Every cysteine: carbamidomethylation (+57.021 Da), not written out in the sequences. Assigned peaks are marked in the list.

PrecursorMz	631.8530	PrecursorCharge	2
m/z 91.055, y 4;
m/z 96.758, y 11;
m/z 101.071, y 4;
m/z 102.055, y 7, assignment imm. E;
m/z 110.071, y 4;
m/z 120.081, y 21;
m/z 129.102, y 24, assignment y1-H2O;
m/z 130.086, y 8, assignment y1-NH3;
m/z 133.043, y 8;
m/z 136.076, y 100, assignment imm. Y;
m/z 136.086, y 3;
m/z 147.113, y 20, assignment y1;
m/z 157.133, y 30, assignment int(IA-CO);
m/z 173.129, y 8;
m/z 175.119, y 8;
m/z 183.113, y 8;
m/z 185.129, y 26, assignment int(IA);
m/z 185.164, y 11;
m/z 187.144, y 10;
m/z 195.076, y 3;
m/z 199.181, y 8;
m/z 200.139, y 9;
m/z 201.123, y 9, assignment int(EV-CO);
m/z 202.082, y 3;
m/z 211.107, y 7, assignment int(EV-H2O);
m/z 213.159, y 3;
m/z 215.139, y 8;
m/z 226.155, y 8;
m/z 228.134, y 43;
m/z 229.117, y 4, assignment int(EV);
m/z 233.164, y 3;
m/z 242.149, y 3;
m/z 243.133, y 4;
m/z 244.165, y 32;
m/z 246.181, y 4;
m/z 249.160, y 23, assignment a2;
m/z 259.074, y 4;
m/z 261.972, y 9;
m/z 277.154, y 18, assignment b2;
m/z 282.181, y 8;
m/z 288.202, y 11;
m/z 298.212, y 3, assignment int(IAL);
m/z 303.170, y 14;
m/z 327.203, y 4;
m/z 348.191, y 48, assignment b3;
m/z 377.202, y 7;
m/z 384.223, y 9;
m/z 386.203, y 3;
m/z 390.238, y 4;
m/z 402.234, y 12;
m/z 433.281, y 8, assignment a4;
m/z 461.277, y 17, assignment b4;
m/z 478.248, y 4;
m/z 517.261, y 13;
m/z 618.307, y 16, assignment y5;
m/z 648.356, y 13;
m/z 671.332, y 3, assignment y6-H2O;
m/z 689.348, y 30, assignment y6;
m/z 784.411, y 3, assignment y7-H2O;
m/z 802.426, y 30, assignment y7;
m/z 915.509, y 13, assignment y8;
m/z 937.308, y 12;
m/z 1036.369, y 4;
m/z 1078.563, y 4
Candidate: YIALLANEVEK
Confidence in the match: 98%
Mods: none
Molecular formula: C58H95N13O18
Theoretical neutral mass: 1261.6918 Da
Intensity explained: 55%
Bonds covered: 6 of 10
Precursor neutral mass: 1261.691 Da
Residues the ladder does not order: Y1-I2, N7-E10

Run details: Derived from Trichoplax sp. H2. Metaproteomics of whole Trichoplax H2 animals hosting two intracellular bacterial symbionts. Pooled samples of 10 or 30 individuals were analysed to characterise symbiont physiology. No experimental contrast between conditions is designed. Conditions of this sample: material: whole animals. Proteolysis: trypsin. MS instrument: Q Exactive | fragmentation: HCD.